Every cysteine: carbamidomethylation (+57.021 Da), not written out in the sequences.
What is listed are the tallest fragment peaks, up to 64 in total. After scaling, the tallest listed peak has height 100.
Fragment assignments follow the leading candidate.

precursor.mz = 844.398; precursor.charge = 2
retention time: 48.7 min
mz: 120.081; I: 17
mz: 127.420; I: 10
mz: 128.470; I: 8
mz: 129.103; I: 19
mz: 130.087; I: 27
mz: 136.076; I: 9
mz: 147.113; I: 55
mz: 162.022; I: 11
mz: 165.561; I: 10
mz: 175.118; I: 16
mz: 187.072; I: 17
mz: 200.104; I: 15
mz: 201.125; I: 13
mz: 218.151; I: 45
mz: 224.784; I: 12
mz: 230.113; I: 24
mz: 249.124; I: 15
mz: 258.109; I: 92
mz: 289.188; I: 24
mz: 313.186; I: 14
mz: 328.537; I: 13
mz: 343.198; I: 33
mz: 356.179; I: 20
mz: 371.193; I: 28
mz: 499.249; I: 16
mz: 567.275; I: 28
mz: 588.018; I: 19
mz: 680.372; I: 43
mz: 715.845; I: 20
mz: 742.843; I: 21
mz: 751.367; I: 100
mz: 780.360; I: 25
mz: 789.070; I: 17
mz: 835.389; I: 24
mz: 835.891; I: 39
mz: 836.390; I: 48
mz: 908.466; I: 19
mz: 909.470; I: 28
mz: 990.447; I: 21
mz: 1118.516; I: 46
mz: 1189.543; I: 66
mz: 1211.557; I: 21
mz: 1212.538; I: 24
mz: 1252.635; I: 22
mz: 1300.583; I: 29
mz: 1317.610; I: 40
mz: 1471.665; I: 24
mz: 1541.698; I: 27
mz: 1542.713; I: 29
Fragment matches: 147.113 -> y1; 218.151 -> y2; 289.188 -> y3; 990.447 -> y9; 1118.516 -> y11; 1189.543 -> y12; 1317.610 -> y13; 715.845 -> y14++; 751.367 -> y15++; 187.072 -> b2; 258.109 -> b3; 371.193 -> b4; 499.249 -> b5; 1541.698 -> b16; 129.103 -> y1-H2O; 130.087 -> y1-NH3; 201.125 -> y2-NH3; 1300.583 -> y13-NH3; 230.113 -> a3; 343.198 -> a4; 835.389 -> precursor-H2O++; 835.891 -> precursor-NH3++; 200.104 -> int(QA); 313.186 -> int(ALQ); 120.081 -> immonium F; 836.390 -> precursor-NH3++ isotope; 1542.713 -> b16 isotope
Possible identities:
- ADALQAGASQFETSAAK, carrying a sodium ion in place of a proton (+21.982 Da) at an undetermined site 90%
Observed mass: 1686.781 Da

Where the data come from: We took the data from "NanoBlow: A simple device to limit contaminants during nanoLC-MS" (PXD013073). Taxon: Mus musculus. The study tests a simple gas-curtain device (NanoBlow) that keeps contaminant ions out of the mass spectrometer inlet during nanoLC-MS. A mouse brain tryptic digest was injected repeatedly at two peptide loads to follow contaminant build-up and peptide identifications over many injections. Experimental condition: material: brain tryptic digest; dose: 100 ng peptide injected. Digestion enzyme: trypsin. Run on Q Exactive, fragmented with HCD.